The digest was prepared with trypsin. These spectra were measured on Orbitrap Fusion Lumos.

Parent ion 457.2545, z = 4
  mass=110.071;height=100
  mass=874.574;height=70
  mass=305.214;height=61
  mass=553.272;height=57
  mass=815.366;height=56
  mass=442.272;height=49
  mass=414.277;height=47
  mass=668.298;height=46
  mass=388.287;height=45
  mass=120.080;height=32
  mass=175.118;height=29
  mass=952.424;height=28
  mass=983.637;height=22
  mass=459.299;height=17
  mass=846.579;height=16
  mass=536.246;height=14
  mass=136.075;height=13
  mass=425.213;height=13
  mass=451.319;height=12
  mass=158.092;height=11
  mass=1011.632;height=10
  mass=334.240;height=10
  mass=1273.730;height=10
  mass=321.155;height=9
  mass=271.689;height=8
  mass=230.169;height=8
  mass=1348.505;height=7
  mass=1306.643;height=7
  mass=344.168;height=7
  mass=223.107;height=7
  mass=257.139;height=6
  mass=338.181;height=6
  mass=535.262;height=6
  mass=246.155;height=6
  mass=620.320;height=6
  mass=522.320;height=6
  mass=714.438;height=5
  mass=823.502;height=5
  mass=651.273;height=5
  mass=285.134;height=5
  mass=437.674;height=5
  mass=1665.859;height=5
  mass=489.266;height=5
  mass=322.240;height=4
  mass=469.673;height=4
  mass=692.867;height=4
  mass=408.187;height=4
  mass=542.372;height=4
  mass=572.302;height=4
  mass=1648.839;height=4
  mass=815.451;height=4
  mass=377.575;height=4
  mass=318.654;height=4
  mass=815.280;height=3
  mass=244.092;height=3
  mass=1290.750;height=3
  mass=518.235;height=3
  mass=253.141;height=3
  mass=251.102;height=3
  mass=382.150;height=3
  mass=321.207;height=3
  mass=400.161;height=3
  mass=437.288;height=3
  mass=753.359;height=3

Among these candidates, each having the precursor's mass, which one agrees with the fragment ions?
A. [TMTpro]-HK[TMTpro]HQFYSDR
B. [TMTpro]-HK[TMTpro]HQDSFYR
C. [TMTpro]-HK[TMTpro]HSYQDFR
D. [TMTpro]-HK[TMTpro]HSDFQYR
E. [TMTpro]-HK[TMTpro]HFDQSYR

E - [TMTpro]-HK[TMTpro]HFDQSYR.

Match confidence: very high, 99%
Labelled peaks: y1 = 175.12, y2 = 338.18, y3 = 425.21, y4 = 553.27, y5 = 668.30, y6 = 815.37, y6(2+) = 408.19, y7 = 952.42, y8(2+) = 692.87, b1 = 442.27, b2 = 874.57, b3 = 1011.63, b5 = 1273.73, y1-NH3 = 158.09, y2-NH3 = 321.16, y4-H2O = 535.26, y4-NH3 = 536.25, y5-NH3 = 651.27, a1 = 414.28, a2 = 846.58, a3 = 983.64, internal SY-CO = 223.11, internal DQ = 244.09, internal SY = 251.10, internal HF-CO = 257.14, internal HF = 285.13, internal HFD = 400.16, immonium H = 110.07, immonium F = 120.08, immonium Y = 136.08, intact tag = 305.21